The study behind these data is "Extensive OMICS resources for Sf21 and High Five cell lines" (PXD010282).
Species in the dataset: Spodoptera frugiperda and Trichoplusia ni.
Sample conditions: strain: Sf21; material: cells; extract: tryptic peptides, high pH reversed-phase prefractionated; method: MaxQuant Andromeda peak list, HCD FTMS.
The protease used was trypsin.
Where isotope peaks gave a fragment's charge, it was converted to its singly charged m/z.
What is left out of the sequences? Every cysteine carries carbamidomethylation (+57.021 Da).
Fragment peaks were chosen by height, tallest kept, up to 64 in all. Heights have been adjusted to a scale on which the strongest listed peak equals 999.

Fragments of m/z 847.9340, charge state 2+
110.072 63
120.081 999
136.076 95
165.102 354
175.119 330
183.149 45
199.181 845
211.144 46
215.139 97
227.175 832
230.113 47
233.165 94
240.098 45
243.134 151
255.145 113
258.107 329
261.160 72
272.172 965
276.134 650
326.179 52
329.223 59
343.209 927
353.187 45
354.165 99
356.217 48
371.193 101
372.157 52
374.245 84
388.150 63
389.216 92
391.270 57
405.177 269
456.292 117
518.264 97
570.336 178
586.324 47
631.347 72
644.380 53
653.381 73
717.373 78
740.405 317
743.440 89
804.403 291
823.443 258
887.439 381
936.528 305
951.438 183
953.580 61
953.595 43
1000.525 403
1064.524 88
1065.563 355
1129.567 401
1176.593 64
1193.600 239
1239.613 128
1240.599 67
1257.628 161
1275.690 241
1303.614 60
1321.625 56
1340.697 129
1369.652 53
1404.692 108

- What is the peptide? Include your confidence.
  - LLFQELM[+15.9949]SM[+15.9949]NIAPR [0.99]

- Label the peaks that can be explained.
  Imm-F 120.081
y1 175.119
a2 199.181
int(EL-CO) 215.139
b2 227.175
int(QE-CO) 230.113
int(LF-CO) 233.165
int(QE-H2O) 240.098
int(EL) 243.134
y2-NH3 255.145
int(QE) 258.107
int(LF) 261.160
y2 272.172
int(FQ) 276.134
y3-NH3 326.179
y3 343.209
int(QEL) 371.193
b3 374.245
int(LFQ) 389.216
int(FQE) 405.177
y4 456.292
int(LFQE) 518.264
y5 570.336
b5 631.347
y6 717.373
y7-CH4SO 740.405
y7 804.403
y8-CH4SO 887.439
y8 951.438
y9-CH4SO 1000.525
y9 1064.524
y10-CH4SO 1129.567
y11-CH4SO 1257.628
y11-H2O 1303.614
y11 1321.625
y12-CH4SO 1404.692

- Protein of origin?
  DNA-directed RNA polymerase subunit beta (LOC118273727, A0A2H1WJP6, Spodoptera frugiperda), residues 1158 to 1171; it is shared, with other genes numbering 1.